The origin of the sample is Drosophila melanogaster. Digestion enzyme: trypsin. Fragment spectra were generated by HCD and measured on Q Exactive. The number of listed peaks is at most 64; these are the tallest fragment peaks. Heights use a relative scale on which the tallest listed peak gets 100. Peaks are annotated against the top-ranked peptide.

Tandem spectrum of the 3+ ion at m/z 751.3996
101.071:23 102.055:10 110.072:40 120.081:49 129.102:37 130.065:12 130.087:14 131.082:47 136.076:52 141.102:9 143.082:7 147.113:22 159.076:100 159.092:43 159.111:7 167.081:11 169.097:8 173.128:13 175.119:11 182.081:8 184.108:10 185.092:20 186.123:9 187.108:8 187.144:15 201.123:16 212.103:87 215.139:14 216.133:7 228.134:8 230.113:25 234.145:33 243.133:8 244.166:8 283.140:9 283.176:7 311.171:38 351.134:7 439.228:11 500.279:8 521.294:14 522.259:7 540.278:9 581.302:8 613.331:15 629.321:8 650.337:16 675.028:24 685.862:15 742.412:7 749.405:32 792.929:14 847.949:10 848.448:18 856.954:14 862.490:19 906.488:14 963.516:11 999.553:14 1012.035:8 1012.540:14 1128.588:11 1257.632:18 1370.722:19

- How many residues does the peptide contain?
  The peptide is 21 residues long.

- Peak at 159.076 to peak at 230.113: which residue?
  The gap equals 71.037 and corresponds to alanine (A), which has a residue mass of 71.037.

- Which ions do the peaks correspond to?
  {"y1+ +K": 147.11, "y2+ +S": 234.15, "y5+ +SSI": 521.29, "y6+ +E": 650.34, "y7+ +V": 749.41, "y8+ +I": 862.49, "y9+ +H": 999.55, "y9++": 500.28, "y10+ +E": 1128.59, "y11+ +E": 1257.63, "y11++": 629.32, "y12+ +I": 1370.72, "y12++": 685.86, "y13++ +I": 742.41, "y14++ +T": 792.93, "y15++ +Q": 856.95, "y16++ +V": 906.49, "y17++ +N": 963.52, "y18++ +P": 1012.04, "y18+++": 675.03, "b2+ +SA": 159.08, "b3+ +A": 230.11, "b6+ +PNV": 540.28, "y1-H2O+": 129.10, "y1-NH3+": 130.09, "y2-H2O+": 216.13, "y15-H2O++": 847.95, "y15-NH3++": 848.45, "b3-H2O+": 212.10, "a2+": 131.08, "int. AP-CO": 141.10, "int. AA": 143.08, "int. AP": 169.10, "int. SI-CO": 173.13, "int. TI-CO": 187.14, "int. SI": 201.12, "int. TI": 215.14, "int. VQ": 228.13, "int. IE": 243.13, "int. APN": 283.14, "int. PNV": 311.17, "int. PNVQ": 439.23, "imm Q": 101.07, "imm E": 102.06, "imm H": 110.07, "y18++ 13C": 1012.54}

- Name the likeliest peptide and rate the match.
  SAAPNVQTIIEEHIVESSISK (prob. 99%)